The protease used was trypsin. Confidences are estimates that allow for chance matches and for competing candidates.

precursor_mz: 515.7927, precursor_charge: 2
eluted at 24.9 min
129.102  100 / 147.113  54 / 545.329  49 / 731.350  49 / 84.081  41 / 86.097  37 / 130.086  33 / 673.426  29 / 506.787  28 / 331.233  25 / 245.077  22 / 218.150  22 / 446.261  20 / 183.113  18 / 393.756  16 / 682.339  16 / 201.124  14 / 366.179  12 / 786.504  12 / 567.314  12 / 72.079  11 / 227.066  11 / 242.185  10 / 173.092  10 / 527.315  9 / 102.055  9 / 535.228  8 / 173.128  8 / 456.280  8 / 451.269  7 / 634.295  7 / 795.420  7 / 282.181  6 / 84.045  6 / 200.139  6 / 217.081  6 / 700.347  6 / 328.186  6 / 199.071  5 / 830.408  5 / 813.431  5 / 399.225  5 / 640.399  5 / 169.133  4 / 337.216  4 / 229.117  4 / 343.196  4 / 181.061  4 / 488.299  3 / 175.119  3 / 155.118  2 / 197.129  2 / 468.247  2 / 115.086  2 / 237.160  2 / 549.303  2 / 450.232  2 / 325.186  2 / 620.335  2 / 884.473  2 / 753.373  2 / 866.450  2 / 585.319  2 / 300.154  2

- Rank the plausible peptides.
  EDLKVDLAK
Est. probability: 99%
Runners-up: n/a

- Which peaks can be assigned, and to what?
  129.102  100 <y1-H2O> / 147.113  54 <y1> / 545.329  49 <y5> / 731.350  49 <?> / 84.081  41 <Imm-K-NH3> / 86.097  37 <Imm-L/I> / 130.086  33 <y1-NH3> / 673.426  29 <y6> / 506.787  28 <precursor-H2O^2> / 331.233  25 <y3> / 245.077  22 <b2> / 218.150  22 <y2> / 446.261  20 <y4> / 183.113  18 <?> / 393.756  16 <y7^2> / 682.339  16 <b6-H2O> / 201.124  14 <y2-NH3> / 366.179  12 <?> / 786.504  12 <y7> / 567.314  12 <b5-H2O> / 72.079  11 <Imm-V> / 227.066  11 <b2-H2O> / 242.185  10 <internal LK> / 173.092  10 <?> / 527.315  9 <y5-H2O> / 102.055  9 <a1> / 535.228  8 <?> / 173.128  8 <?> / 456.280  8 <internal DLKV> / 451.269  7 <y8^2> / 634.295  7 <?> / 795.420  7 <b7-H2O> / 282.181  6 <?> / 84.045  6 <Imm-E-H2O> / 200.139  6 <y2-H2O> / 217.081  6 <a2> / 700.347  6 <b6> / 328.186  6 <internal VDL> / 199.071  5 <?> / 830.408  5 <?> / 813.431  5 <b7> / 399.225  5 <internal VDLA> / 640.399  5 <?> / 169.133  4 <?> / 337.216  4 <y6^2> / 229.117  4 <internal DL> / 343.196  4 <internal KVD> / 181.061  4 <?> / 488.299  3 <?> / 175.119  3 <?> / 155.118  2 <?> / 197.129  2 <?> / 468.247  2 <b4-H2O> / 115.086  2 <?> / 237.160  2 <?> / 549.303  2 <?> / 450.232  2 <?> / 325.186  2 <?> / 620.335  2 <?> / 884.473  2 <b8> / 753.373  2 <?> / 866.450  2 <b8-H2O> / 585.319  2 <b5> / 300.154  2 <internal DLA>